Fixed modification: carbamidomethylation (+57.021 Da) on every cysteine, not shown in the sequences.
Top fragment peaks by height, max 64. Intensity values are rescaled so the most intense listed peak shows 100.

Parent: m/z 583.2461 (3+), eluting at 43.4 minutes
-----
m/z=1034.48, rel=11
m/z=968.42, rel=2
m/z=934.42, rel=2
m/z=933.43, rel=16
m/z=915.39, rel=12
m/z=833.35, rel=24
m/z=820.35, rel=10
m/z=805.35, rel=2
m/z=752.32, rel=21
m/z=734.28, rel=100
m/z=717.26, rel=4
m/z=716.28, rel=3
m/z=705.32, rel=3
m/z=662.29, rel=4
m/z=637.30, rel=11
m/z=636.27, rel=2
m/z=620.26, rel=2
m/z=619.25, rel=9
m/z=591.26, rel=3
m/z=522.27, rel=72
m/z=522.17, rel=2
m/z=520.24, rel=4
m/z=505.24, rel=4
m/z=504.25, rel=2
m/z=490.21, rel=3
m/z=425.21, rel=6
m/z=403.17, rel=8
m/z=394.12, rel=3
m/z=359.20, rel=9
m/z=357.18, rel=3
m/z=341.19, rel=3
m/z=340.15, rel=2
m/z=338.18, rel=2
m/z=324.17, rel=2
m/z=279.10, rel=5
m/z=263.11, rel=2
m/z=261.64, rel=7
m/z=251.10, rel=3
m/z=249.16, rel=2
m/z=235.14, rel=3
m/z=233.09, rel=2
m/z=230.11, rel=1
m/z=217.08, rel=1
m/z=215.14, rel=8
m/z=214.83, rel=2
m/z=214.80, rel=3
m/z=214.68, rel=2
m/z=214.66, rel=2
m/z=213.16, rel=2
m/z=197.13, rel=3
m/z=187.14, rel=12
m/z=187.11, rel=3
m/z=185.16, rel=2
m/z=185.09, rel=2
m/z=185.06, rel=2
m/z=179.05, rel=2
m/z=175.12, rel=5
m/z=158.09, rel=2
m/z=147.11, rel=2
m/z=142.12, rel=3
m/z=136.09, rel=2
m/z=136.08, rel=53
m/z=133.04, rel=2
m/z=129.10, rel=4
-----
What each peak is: Imm-Y at 136.08; internal PS at 185.09; internal SE at 217.08; y4²⁺ at 261.64; internal YD at 279.10; y2 at 338.18; internal PSR at 341.19; internal YDD at 394.12; b3 at 403.17; y3 at 425.21; b4 at 490.21; y4-H2O at 504.25; y4-NH3 at 505.24; y4 at 522.27; b5 at 619.25; y5 at 637.30; b6-NH3 at 717.26; b6 at 734.28; y6 at 752.32; a7 at 805.35; b7 at 833.35; y7 at 915.39
Likeliest peptide: RMDSEDVYDDPSRY
Confidence: 99%
Mods: none | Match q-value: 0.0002 | Protein's organism: Mus musculus

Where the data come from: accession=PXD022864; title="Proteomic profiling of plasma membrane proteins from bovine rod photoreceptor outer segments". Organisms in this study: Bos taurus and Mus musculus. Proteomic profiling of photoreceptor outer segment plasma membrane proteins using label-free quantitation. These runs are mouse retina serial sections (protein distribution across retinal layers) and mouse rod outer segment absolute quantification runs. Recorded for this sample: material: retina serial section; section number: 2. Proteolytic enzyme: trypsin. For these measurements the instrument was Q Exactive HF and fragmentation was done by HCD.